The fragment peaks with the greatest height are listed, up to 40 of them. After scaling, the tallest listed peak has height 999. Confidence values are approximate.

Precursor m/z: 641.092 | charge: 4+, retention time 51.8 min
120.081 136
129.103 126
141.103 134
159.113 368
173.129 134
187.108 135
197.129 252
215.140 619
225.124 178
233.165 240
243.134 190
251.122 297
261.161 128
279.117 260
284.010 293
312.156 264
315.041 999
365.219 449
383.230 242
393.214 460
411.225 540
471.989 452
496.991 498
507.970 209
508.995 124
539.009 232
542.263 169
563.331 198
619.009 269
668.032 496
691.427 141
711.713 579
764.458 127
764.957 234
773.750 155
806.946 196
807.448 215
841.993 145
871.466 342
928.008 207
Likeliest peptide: ELSVMFIETSAKTGYNVKQLFR (confidence 90%)
Modified residues: none
Formula: C116H185N29O34S
Calculated monoisotopic mass: 2560.3359 Da
Explained intensity: 55%
Neutral mass: 2560.339 Da
Order not shown by the fragments: E1-L2, S3-V4, T9-V17, Q19-R22
Peak annotations: 120.08 (immonium F); 159.11 (int SV-CO); 187.11 (int SV); 215.14 (a2); 225.12 (b2-H2O); 233.17 (int FI-CO); 243.13 (b2); 251.12 (int MF-CO); 261.16 (int FI); 279.12 (int MF); 312.16 (b3-H2O); 411.23 (b4-H2O); 542.26 (b5-H2O); 563.33 (y4); 619.01 (y16+++); 668.03 (y17+++); 691.43 (y5); 711.71 (y18+++); 773.75 (y20+++); 806.95 (y14++); 807.45 (y14++ isotope); 871.47 (y15++); 928.01 (y16++)

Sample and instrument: Species of origin: Homo sapiens. Protease used: trypsin. Peptide fragmentation: HCD.